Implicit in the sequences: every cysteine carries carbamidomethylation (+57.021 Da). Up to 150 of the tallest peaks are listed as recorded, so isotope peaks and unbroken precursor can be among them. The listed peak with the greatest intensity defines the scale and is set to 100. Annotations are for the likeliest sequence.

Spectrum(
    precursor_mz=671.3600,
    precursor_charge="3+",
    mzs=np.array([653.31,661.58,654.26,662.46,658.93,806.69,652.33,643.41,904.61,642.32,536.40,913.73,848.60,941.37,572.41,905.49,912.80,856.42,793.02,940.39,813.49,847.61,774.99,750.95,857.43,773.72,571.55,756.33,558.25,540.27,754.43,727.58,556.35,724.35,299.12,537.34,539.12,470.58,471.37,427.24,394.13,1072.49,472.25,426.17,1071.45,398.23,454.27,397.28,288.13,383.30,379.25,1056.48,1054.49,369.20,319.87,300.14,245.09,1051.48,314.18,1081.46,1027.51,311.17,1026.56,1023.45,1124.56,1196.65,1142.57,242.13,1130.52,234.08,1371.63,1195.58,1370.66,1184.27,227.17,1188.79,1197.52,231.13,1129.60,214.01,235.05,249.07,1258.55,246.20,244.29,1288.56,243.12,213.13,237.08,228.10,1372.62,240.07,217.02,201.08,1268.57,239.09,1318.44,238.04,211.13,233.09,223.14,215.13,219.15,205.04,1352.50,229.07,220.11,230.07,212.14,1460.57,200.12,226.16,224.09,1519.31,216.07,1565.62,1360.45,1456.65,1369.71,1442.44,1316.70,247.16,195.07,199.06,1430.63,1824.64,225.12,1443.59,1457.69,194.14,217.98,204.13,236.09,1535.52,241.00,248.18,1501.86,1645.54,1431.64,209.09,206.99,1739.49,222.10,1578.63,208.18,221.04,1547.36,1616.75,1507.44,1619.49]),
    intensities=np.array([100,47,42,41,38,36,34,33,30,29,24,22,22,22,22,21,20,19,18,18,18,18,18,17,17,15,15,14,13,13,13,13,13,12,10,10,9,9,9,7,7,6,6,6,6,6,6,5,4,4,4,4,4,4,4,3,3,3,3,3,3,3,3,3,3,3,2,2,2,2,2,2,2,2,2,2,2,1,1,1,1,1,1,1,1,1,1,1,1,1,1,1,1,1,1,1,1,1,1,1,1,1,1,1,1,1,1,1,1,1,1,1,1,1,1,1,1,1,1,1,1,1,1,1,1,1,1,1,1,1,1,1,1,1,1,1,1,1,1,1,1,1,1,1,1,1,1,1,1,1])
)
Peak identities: y2 +CK(+4) = 311.17, y3 +S = 398.23, y5 +PF = 642.32, y6 +N = 756.33, y8 +AN = 941.37, y9 +L = 1054.49, y16++ = 913.73, b3 +NAI = 299.12, b4 +Q = 427.24, b5 +L = 540.27, b6 +L = 653.31, b7 +A = 724.35, b10 +SFL = 1071.45, b10++ = 536.40, b11 +A = 1142.57, b11++ = 571.55, y15-H2O++ = 848.60, b11-H2O = 1124.56, b9-H2O or y17-H2O++ = 940.39, b6 isotope = 654.26
Proposed sequence: NAIQLLASFLANNPFSCK(+4), firm
Molecular formula: C90H138[2H]4N24O26S
Precursor mass error: +4.1 ppm
Share of listed intensity explained: 35%
Backbone bonds with an ion: 13 of 17
From protein: Condensin complex subunit 1 (NCAPD2, Q15021)
Location: 423-440
Protein's organism: Homo sapiens
Neutral mass: 2011.058 Da
Order taken from the database: N1-A2, S8-F9, P14-F15, C17-K18

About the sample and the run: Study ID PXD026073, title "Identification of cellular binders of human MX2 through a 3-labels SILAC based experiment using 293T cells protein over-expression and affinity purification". The material is from Homo sapiens. Conditions of this sample: strain: 293T; material: cell lysate; extract: streptavidin affinity purification. Peptides were generated by digestion with trypsin. Instrument of acquisition: LTQ Orbitrap Velos. Fragment m/z values are accurate only to about 0.5.